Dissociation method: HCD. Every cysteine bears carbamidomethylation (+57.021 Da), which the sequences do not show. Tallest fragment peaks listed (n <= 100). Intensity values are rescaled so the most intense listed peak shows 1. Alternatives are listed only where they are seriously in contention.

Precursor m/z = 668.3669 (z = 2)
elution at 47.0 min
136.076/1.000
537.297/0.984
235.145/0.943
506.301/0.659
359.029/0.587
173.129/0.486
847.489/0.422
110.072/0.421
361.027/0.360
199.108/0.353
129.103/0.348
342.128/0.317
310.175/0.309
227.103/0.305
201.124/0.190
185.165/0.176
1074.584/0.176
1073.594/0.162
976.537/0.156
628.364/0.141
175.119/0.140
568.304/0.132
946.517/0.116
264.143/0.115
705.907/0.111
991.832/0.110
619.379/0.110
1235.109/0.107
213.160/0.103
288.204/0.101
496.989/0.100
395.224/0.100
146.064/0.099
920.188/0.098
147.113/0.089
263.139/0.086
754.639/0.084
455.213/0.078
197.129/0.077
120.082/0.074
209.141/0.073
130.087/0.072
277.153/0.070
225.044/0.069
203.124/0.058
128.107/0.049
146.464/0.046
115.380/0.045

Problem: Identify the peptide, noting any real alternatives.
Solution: YVPEDLLPVYK
Certainty: 99%

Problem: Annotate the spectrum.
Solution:
y1 147.113
y2 310.175
y4 506.301
y5 619.379
y7 847.489
y8 976.537
y9 1073.594
y9++ 537.297
b2 263.139
y1-H2O 129.103
y1-NH3 130.087
a2 235.145
internal VP 197.129
internal PE-CO 199.108
internal PE 227.103
internal PED 342.128
internal PEDL 455.213
imm(Y) 136.076

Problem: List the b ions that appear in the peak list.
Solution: b2.

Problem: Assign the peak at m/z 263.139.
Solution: What appears at m/z 263.139 is b2, namely the first 2 residues (YV), charge 1+.